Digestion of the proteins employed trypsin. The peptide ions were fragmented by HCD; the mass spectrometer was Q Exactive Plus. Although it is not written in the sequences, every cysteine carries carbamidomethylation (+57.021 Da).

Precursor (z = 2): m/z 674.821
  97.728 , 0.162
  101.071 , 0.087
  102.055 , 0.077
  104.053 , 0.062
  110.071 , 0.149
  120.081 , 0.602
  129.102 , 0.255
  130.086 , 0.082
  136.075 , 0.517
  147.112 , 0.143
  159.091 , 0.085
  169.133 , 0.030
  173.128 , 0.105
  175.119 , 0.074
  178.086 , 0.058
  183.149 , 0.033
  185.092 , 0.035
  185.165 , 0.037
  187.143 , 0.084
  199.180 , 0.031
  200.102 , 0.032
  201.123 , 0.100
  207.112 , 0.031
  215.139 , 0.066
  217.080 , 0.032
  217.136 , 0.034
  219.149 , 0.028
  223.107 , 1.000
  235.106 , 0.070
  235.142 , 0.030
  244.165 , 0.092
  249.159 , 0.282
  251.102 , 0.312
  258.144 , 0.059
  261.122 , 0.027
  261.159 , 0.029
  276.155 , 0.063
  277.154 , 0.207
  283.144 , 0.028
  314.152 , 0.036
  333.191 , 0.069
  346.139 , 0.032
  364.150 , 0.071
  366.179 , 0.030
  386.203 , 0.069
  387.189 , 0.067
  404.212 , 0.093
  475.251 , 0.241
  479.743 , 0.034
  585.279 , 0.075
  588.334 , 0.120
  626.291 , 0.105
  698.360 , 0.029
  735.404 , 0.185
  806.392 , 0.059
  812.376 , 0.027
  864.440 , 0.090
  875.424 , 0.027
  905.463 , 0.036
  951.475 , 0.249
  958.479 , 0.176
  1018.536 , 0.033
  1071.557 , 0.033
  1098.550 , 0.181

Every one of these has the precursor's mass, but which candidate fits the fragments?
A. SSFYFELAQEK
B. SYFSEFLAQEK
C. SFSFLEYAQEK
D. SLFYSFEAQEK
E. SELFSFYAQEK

SYFSEFLAQEK, listed as B. Count of matched b and y ions: 6 for A, 10 for B, 5 for C, 5 for D and 5 for E.

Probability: 99%
Fragment matches:
y1: 147.112
y2: 276.155
y3: 404.212
y4: 475.251
y5: 588.334
y6: 735.404
y7: 864.440
y8: 951.475
y9: 1098.550
b2: 251.102
y1-H2O: 129.102
y1-NH3: 130.086
y2-H2O: 258.144
y3-H2O: 386.203
y3-NH3: 387.189
a2: 223.107
AQ internal: 200.102
FS-CO internal: 207.112
SE internal: 217.080
FS internal: 235.106
FL internal: 261.159
FSE-H2O internal: 346.139
FSE internal: 364.150
imm Q: 101.071
imm E: 102.055
imm F: 120.081
imm Y: 136.075